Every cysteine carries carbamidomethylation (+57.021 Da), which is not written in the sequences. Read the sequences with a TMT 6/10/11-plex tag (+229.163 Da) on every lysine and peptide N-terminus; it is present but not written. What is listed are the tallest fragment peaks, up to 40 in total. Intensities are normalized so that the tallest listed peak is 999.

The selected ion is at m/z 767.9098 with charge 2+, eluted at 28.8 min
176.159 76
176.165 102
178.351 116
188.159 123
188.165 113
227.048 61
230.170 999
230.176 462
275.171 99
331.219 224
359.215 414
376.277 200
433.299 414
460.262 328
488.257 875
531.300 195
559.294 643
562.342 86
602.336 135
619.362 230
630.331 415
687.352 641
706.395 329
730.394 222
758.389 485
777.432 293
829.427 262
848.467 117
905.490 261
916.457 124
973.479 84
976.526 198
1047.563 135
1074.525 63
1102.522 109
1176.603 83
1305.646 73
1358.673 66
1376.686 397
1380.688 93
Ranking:
1) EEAAGAASGEGK: 99%
Modifications: only the fixed ones; Formula: C58[13C]8H109N15[15N]2O24; Monoisotopic mass: 1533.8040 Da; Mass error: +0.7 ppm; Intensity explained: 83%; Cleavages seen: 11 of 11; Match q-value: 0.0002; Observed mass: 1533.805 Da; Order not shown by the fragments: none
Fragment matches: 230.170: tag ion | 488.257: b2 | 559.294: b3 | 687.352: b5 | 758.389: b6 | 630.331: b4 | 359.215: b1 | 433.299: y2 | 706.395: y5 | 460.262: a2 | 777.432: y6 | 829.427: b7 | 905.490: y8 | 619.362: y4 | 331.219: a1 | 730.394: a6 | 376.277: y1 | 976.526: y9 | 531.300: a3 | 1047.563: y10 | 602.336: y4-NH3 | 916.457: b8 | 848.467: y7 | 1102.522: b10 | 562.342: y3 | 973.479: b9 | 1176.603: y11 | 1074.525: a10

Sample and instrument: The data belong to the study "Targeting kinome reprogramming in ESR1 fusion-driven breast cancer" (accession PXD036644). The study covers Homo sapiens and Mus musculus. Experimental condition: material: patient-derived xenograft tumor; clinical group: ER-positive breast cancer; fraction: 05. Proteolysis was carried out with trypsin. Instrument: LTQ Orbitrap, HCD.